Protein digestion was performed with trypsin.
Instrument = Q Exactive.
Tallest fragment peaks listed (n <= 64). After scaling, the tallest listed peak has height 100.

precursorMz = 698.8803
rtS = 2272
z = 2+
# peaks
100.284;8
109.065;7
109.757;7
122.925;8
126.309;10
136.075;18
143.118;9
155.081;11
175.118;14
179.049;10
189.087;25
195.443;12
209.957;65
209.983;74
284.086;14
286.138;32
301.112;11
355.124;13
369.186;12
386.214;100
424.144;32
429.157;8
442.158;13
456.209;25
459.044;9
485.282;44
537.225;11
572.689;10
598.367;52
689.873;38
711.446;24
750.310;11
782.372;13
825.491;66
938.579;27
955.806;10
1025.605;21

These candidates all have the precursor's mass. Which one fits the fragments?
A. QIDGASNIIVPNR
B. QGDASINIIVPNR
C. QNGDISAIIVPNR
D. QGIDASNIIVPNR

B, that is, QGDASINIIVPNR.

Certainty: almost certain, 99%
Peak assignments: y(3) = 386.214, y(7) = 825.491, y(5) = 598.367, y(4) = 485.282, precursor-18^2+ = 689.873, y(8) = 938.579, y(6) = 711.446, y(9) = 1025.605, y(1) = 175.118, b(3)-17 = 284.086, b(5)-17 = 442.158, b(8)-17 = 782.372, b(4)-17 = 355.124, y(3)-17 = 369.186, b(3) = 301.112